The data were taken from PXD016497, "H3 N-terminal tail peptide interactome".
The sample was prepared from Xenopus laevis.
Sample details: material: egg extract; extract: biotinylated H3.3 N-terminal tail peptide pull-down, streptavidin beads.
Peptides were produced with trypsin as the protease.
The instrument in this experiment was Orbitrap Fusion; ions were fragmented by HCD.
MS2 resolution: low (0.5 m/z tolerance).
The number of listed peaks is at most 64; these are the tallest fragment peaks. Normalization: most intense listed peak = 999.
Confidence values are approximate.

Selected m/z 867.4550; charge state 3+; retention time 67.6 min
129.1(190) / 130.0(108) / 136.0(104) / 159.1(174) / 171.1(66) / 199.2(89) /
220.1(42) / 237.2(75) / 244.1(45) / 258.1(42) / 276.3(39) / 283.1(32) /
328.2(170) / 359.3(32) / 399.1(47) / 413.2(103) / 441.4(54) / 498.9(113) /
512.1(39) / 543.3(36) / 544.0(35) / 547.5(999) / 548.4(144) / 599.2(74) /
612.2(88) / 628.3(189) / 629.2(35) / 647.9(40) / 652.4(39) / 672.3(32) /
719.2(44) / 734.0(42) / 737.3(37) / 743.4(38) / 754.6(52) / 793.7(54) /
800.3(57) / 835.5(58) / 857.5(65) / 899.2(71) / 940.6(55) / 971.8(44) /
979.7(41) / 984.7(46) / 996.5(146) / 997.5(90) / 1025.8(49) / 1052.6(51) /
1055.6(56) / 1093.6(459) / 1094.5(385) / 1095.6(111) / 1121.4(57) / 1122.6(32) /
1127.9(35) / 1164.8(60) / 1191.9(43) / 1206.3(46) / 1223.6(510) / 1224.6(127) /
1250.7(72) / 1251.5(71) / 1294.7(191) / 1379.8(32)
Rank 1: KDVSINTVTYEWAPPVQNQALAR (99%)
Modified residues: none; Formula: C116H182N32O36; Protein match: Testin (tes, Q7ZXE9); Location: 102-124; Observed mass: 2599.343 Da; Order not fixed by the main ion series: K1-D2, V3-I5, N6-V8, T9-E11, W12-A13, P15-V16, N18-A20, L21-R23
Peak assignments:
129.1(190) "?" / 130.0(108) "?" / 136.0(104) "immonium Y" / 159.1(174) "immonium W" / 171.1(66) "?" / 199.2(89) "?" /
220.1(42) "?" / 237.2(75) "?" / 244.1(45) "b2" / 258.1(42) "?" / 276.3(39) "?" / 283.1(32) "?" /
328.2(170) "?" / 359.3(32) "y3" / 399.1(47) "?" / 413.2(103) "y4-NH3 or b4-NH3" / 441.4(54) "?" / 498.9(113) "y9^2" /
512.1(39) "?" / 543.3(36) "b5" / 544.0(35) "?" / 547.5(999) "y10^2" / 548.4(144) "?" / 599.2(74) "?" /
612.2(88) "?" / 628.3(189) "?" / 629.2(35) "?" / 647.9(40) "?" / 652.4(39) "?" / 672.3(32) "y6" /
719.2(44) "?" / 734.0(42) "?" / 737.3(37) "?" / 743.4(38) "?" / 754.6(52) "?" / 793.7(54) "?" /
800.3(57) "y7" / 835.5(58) "?" / 857.5(65) "b8" / 899.2(71) "?" / 940.6(55) "?" / 971.8(44) "?" /
979.7(41) "?" / 984.7(46) "?" / 996.5(146) "y9" / 997.5(90) "y9+i" / 1025.8(49) "?" / 1052.6(51) "?" /
1055.6(56) "?" / 1093.6(459) "y10" / 1094.5(385) "y10+i" / 1095.6(111) "?" / 1121.4(57) "?" / 1122.6(32) "?" /
1127.9(35) "?" / 1164.8(60) "?" / 1191.9(43) "?" / 1206.3(46) "?" / 1223.6(510) "?" / 1224.6(127) "?" /
1250.7(72) "b11" / 1251.5(71) "b11+i" / 1294.7(191) "?" / 1379.8(32) "?"